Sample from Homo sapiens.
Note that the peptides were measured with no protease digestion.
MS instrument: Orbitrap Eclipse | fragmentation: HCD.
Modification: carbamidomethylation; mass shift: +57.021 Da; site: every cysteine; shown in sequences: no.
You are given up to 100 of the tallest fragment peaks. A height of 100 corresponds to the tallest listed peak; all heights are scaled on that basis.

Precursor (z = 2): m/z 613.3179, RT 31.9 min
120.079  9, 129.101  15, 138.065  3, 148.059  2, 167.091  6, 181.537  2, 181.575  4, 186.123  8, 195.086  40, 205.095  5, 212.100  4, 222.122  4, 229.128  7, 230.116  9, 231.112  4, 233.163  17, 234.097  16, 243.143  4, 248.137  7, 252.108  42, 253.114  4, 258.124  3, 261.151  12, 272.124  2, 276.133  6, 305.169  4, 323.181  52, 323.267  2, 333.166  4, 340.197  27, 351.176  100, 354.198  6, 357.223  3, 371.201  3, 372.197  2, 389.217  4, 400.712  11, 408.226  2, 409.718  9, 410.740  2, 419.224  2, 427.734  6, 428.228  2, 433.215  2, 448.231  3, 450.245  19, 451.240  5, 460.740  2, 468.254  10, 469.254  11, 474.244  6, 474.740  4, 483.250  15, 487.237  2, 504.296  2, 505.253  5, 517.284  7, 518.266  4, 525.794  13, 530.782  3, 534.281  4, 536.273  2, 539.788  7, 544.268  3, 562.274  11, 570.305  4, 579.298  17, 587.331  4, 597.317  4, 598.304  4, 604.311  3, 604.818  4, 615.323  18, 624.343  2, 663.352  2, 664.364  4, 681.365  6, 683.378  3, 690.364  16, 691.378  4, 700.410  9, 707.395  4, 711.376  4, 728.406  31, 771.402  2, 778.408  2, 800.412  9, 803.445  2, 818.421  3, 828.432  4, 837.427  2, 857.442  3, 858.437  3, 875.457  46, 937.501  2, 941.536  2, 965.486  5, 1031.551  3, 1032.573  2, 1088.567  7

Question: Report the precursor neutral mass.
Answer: It is 1224.621 Da, since (m/z − 1.00728) × 2 gives that value.

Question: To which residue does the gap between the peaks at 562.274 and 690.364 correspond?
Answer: It works out to 128.090, which fits lysine (K) (residue mass 128.095).

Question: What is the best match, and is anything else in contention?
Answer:
1. HGGVPGGKQFIE	confident

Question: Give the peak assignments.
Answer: 351.176 [b4], 323.181 [a4], 875.457 [y8], 252.108 [b3], 195.086 [b2], 340.197 [int(PGGK)], 615.323 [int(PGGKQF)], 234.097 [b3-H2O], 690.364 [b8], 483.250 [b10²⁺], 562.274 [b7], 400.712 [b9-H2O²⁺], 468.254 [int(PGGKQ)], 800.412 [b9-H2O], 120.079 [immonium F], 409.718 [b9²⁺], 186.123 [int(GK)], 1088.567 [y11], 248.137 [int(QF-CO)], 539.788 [b11²⁺], 167.091 [a2], 474.244 [b10-H2O²⁺], 276.133 [int(QF)], 965.486 [b10], 505.253 [b6], 243.143 [int(GGK)], 212.100 [int(PGG)], 474.740 [b10-NH3²⁺], 534.281 [a7], 604.818 [precursor-NH3²⁺], 664.364 [y5], 518.266 [y4-H2O], 333.166 [b4-H2O], 389.217 [int(QFI)], 1031.551 [y10], 818.421 [b9], 604.311 [precursor-H2O²⁺], 530.782 [b11-H2O²⁺], 544.268 [b7-H2O], 858.437 [y8-NH3], 448.231 [b5], 371.201 [int(GGKQ)], 857.442 [y8-H2O], 148.059 [y1], 536.273 [y4], 487.237 [b6-H2O], 937.501 [a10], 778.408 [y7]

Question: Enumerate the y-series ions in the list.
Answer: y1, y4, y5, y7, y8, y10 and y11.

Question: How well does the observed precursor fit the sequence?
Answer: m/z (calc) = 613.3198; error = -3.2 ppm.

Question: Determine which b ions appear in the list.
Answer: b2, b3, b4, b5, b6, b7, b8, b9, b10 and b11.

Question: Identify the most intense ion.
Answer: m/z 351.176 is identified as b4, representing the first 4 residues (HGGV), charge 1+.